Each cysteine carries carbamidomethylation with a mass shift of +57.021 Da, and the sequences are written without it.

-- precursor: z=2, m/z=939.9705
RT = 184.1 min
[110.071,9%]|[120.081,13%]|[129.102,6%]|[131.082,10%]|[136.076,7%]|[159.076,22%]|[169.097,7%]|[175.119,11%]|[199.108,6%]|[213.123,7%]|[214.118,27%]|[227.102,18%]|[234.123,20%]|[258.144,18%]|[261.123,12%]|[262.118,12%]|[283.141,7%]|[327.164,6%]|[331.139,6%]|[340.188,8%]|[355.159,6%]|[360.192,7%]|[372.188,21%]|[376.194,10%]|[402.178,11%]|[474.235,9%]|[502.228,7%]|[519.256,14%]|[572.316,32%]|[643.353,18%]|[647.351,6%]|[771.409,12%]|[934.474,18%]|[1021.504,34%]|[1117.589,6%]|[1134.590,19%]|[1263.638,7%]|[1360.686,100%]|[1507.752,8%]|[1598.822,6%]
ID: SAVNFPELSYQAPVGGSR - almost certain
Elemental formula: C83H127N23O27
Cleavages seen: 13 of 17
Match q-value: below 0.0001
Protein's organism: Bordetella bronchiseptica
Fragment ions: {"1360.686": "y13", "1021.504": "y10", "572.316": "y6", "214.118": "internal VN", "159.076": "b2", "372.188": "b4", "234.123": "internal NF-CO", "1134.590": "y11", "227.102": "internal PE", "934.474": "y9", "258.144": "b3", "643.353": "y7", "519.256": "b5", "120.081": "immonium F", "262.118": "internal NF", "771.409": "y8", "175.119": "y1", "131.082": "a2", "376.194": "y4", "1507.752": "y14", "340.188": "internal PEL", "1263.638": "y12", "169.097": "internal AP", "502.228": "b5-NH3", "136.076": "immonium Y", "355.159": "b4-NH3", "199.108": "internal PE-CO"}

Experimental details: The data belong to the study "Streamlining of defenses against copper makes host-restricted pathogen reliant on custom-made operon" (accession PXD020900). Organism of origin: Bordetella bronchiseptica. Enzyme used for proteolysis: trypsin. MS used: Q Exactive.